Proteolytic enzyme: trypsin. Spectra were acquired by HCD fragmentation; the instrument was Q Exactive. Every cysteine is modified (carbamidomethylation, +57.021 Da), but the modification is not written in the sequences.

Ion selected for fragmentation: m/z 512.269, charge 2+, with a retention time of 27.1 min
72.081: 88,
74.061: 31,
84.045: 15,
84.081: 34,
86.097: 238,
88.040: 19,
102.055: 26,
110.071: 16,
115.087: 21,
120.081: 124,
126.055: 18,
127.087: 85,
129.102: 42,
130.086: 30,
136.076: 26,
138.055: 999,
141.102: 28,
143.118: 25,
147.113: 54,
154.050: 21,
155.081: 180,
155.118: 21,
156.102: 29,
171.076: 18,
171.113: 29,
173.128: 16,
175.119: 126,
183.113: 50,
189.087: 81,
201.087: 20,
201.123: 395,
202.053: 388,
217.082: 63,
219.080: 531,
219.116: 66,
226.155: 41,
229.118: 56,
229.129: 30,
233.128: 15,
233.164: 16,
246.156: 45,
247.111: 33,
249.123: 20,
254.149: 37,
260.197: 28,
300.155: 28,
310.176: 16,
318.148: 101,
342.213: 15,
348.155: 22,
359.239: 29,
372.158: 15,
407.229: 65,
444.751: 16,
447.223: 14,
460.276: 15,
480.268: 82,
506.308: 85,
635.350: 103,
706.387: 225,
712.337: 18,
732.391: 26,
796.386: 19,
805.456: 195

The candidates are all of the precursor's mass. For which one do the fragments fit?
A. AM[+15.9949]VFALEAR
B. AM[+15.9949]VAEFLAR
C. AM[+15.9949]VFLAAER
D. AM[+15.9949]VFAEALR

B fits best. Matched b and y ion counts: 6 for A, 9 for B, 5 for C and 6 for D.

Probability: 0.99
What each peak is:
219.080 → b2+
86.097 → immonium L/I
706.387 → y6+
805.456 → y7+
155.081 → b2-CH4SO+
175.119 → y1+
120.081 → immonium F
635.350 → y5+
318.148 → b3+
72.081 → immonium V
506.308 → y4+
480.268 → parent-CH4SO++
246.156 → y2+
254.149 → b3-CH4SO+
229.129 → y2-NH3+
359.239 → y3+
300.155 → internal-VAE
102.055 → immonium E
348.155 → internal-AEF
342.213 → y3-NH3+
84.045 → immonium E-H2O
447.223 → internal-VAEF